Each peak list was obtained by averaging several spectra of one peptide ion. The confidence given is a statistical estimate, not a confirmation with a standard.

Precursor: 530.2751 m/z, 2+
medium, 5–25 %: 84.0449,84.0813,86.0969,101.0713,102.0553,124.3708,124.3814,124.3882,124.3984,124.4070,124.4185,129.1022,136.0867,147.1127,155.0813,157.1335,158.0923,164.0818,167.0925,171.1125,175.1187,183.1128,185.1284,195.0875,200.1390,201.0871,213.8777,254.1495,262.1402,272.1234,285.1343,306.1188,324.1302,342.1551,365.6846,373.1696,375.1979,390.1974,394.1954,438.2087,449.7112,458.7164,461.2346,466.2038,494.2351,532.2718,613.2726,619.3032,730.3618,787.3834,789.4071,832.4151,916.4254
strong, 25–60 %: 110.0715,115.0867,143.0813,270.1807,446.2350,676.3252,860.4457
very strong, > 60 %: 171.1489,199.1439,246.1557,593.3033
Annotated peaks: imm E-18 (84.0449), imm L/I (86.0969), a1 (101.0713), imm E (102.0553), y1-17 (158.0923), y1 (175.1187), a2 (200.1390), y2 (246.1557), y8 (832.4151)
Shortlist: {"QVSDAELAAR": "90%"}
Mods: none
Formula: C43H74N14O17
Matched intensity: 15%
Order not fixed by the main ion series: Q1-V2, S3-A8

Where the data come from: The origin of the sample is Escherichia coli. Note that fragmentation was by HCD.